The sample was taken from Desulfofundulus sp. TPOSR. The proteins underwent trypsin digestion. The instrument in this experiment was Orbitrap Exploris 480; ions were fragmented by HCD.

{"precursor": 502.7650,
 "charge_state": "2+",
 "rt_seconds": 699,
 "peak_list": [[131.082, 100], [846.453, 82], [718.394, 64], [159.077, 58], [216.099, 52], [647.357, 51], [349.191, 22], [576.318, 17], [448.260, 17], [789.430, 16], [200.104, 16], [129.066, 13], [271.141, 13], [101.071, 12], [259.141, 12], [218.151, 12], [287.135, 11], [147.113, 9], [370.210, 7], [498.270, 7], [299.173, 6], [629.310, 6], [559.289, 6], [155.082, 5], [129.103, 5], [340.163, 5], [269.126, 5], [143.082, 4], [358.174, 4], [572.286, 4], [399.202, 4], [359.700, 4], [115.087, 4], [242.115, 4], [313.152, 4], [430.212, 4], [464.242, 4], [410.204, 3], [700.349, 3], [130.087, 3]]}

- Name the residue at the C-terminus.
  Lysine, K.

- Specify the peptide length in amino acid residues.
  11 residues in total.

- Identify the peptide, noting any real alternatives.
  1. SAGAAAQVMAK, secure, 99%

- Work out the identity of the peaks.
  imm(Q) at 101.071, internal-AA-CO at 115.087, internal-AG at 129.066, y1-H2O at 129.103, y1-NH3 at 130.087, a2 at 131.082, internal-AA at 143.082, y1 at 147.113, b2 at 159.077, internal-AQ at 200.104, b3 at 216.099, y2 at 218.151, a4 at 259.141, b4-H2O at 269.126, internal-AAQ at 271.141, b4 at 287.135, internal-AQV at 299.173, b5-H2O at 340.163, y3 at 349.191, b5 at 358.174, y7^2+ at 359.700, internal-AAQV at 370.210, internal-AQVM at 430.212, y4 at 448.260, y5-NH3 at 559.289, y5 at 576.318, y6 at 647.357, y7 at 718.394, y8 at 789.430, y9 at 846.453

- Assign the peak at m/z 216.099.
  m/z 216.099 = b3; the first 3 residues (SAG), charge 1+.

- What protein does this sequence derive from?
  Large ribosomal subunit protein uL2 (rplB, A0A6N7IMT9, Desulfofundulus thermobenzoicus), residues 157 to 167; the same sequence is also encoded elsewhere (other genes: 1).

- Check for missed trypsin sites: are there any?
  Count: 0.